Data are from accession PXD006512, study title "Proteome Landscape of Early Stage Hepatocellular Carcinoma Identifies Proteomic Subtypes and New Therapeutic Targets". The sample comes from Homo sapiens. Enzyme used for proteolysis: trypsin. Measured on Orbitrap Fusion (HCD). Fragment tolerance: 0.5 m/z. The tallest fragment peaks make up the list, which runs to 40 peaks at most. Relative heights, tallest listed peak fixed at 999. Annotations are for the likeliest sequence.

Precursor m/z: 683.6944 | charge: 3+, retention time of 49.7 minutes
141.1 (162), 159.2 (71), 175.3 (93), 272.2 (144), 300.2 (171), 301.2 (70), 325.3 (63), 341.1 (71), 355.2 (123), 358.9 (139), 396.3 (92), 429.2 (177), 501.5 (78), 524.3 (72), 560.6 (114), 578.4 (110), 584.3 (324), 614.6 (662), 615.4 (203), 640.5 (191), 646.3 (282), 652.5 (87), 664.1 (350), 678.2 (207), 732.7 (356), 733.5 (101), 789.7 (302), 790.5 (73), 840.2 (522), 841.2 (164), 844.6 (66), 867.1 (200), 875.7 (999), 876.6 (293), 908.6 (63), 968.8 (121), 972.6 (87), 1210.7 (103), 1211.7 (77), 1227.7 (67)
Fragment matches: 175.3 -> y1+ +R, 501.5 -> y8++, 1227.7 -> y10+ +PE, 614.6 -> y10++, 664.1 -> y11++ +V, 732.7 -> y12++ +H, 789.7 -> y13++ +N, 840.2 -> y14++ +T, 560.6 -> y14+++, 875.7 -> y15++ +A, 584.3 -> y15+++, 968.8 -> y16++ +W, 646.3 -> y16+++, 300.2 -> b2+ +LW, 1210.7 -> y10-NH3+, 272.2 -> a2+, 159.2 -> W immonium, 1211.7 -> y10-NH3+ iso1
Putative peptide: LWATNHVPEMVRPTLER
Chance of being right: 99%
Mods: none
Monoisotopic mass: 2048.0626 Da
Precursor error: -0.6 ppm
Matched intensity: 63%
Bond coverage: 9 of 16
From protein: Aldo-keto reductase family 1 member D1 (AKR1D1, P51857)
Taxon: Homo sapiens
Neutral mass: 2048.061 Da